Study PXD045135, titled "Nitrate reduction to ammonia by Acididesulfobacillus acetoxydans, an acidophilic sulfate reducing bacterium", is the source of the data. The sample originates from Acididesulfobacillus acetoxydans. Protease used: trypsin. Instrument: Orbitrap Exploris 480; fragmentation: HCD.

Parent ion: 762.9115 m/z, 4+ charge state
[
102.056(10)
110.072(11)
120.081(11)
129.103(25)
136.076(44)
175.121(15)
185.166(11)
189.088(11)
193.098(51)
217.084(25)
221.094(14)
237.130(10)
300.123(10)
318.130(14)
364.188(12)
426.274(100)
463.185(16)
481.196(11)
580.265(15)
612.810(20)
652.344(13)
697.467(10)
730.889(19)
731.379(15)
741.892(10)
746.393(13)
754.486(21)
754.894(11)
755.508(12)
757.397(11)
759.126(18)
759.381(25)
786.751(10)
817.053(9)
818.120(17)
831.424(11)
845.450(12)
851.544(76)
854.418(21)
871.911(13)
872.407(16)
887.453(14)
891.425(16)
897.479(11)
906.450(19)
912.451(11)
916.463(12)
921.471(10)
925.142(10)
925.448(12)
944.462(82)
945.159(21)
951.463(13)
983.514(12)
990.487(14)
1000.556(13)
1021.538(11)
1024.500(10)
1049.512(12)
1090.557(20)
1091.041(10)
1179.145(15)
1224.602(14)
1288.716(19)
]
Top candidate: TDTYVLGIDAPLRHSGDVEGTPGAVLIGPK 0.90
Calculated monoisotopic mass: 3047.5928 Da
Matched intensity: 42%
Cleavages seen: 9 of 29
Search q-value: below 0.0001
Organism: Acididesulfobacillus acetoxydans
Neutral mass: 3047.617 Da
Stretches of unproven order: T1-D2, L6-A10, P11-D17, V18-T21, A24-K30
Ion assignments: imm E 102.056, imm H 110.072, y1-H2O 129.103, imm Y 136.076, a2 189.088, b2 217.084, b3-H2O 300.123, b3 318.130, int. TYV 364.188, y9(2+) 426.274, b4-H2O 463.185, b4 481.196, b5 580.265, y7 697.467, y8 754.486, b8-H2O 845.450, y9 851.544, b17(2+) 906.450, y20(2+) 1000.556, b10 1049.512, b21-H2O(2+) 1090.557, b21-NH3(2+) 1091.041